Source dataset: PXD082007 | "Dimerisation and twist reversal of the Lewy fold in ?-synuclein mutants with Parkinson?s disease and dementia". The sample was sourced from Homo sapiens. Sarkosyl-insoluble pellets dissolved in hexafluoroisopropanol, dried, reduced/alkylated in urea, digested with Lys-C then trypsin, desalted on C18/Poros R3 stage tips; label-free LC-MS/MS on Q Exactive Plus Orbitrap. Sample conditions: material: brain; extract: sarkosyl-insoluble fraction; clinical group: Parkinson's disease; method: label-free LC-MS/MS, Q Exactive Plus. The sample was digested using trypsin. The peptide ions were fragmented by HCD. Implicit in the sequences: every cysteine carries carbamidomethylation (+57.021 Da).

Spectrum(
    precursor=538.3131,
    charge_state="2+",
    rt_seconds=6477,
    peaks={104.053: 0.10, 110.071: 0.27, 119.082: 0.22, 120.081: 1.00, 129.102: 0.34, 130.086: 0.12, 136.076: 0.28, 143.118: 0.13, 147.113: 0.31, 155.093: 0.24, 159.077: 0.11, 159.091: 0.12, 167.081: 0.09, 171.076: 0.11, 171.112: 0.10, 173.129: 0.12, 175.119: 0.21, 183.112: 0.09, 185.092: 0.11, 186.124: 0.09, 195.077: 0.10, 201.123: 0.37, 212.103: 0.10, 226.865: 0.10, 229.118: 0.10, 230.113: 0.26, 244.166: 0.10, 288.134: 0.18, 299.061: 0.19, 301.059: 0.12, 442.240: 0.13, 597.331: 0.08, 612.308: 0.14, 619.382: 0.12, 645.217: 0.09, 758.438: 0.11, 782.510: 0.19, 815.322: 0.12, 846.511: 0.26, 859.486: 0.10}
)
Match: TQNIIM(ox)VLK
Match probability: 90%
Not ruled out: -
Modified residues: oxidation on M6
Formula: C47H86N12O14S
Monoisotopic mass: 1074.6107 Da
Error: +0.9 ppm
Share of listed intensity explained: 25%
Backbone bonds with an ion: 3 of 8
Species: Homo sapiens
Precursor neutral mass: 1074.612 Da
Fragment ions:
129.10: y(1)-H2O
147.11: y(1)
846.51: y(7)
230.11: b(2)
782.51: y(7)-CH4SO
619.38: y(5)
130.09: y(1)-NH3
212.10: b(2)-H2O
104.05: immonium M